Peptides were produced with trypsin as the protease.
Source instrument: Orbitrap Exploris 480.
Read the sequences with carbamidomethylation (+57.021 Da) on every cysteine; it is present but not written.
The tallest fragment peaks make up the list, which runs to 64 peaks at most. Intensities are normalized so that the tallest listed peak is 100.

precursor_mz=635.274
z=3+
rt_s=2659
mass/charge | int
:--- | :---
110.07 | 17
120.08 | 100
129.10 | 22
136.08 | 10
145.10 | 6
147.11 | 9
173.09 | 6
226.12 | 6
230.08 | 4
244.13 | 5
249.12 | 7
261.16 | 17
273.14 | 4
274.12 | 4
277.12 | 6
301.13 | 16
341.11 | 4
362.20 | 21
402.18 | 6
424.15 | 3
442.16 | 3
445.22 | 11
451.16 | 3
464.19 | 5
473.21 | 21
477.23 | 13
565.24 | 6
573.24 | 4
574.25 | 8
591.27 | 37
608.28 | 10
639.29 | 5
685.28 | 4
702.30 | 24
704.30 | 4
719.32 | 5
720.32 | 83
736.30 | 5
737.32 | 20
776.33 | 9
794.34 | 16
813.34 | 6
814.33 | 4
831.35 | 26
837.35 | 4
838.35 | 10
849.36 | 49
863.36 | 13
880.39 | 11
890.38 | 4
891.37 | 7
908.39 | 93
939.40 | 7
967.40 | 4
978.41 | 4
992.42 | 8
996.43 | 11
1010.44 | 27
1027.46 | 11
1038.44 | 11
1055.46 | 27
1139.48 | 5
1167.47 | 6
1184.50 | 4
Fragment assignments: y1 147.11; y2 261.16; y3 362.20; y4 477.23; y5 591.27; y6 720.32; y7 849.36; y8 996.43; b2 173.09; b4 473.21; b6 737.32; b7 794.34; b8 908.39; b9 1055.46; b10 1184.50; y1-H2O 129.10; y2-NH3 244.13; y5-NH3 574.25; y6-H2O 702.30; y7-H2O 831.35; y8-H2O 978.41; b6-H2O 719.32; b7-H2O 776.33; b8-H2O 890.38; b8-NH3 891.37; b9-NH3 1038.44; a2 145.10; a4 445.22; a8 880.39; a9 1027.46; internal ND 230.08; internal FE-CO 249.12; internal YH-CO 273.14; internal FE 277.12; internal YH 301.13; internal TYH 402.18; internal YHY 464.19; internal TYHY 565.24; H immonium 110.07; F immonium 120.08; Y immonium 136.08
Interpretation: ATYHYTGNFEENDTNK (prob. 0.99)
Modified residues: none
Molecular formula: C82H114N22O31
Calculated monoisotopic mass: 1902.8020 Da
Explained intensity: 84%
Bonds covered: 12 of 15
Order taken from the database: A1-T2, Y3-H4, Y5-T6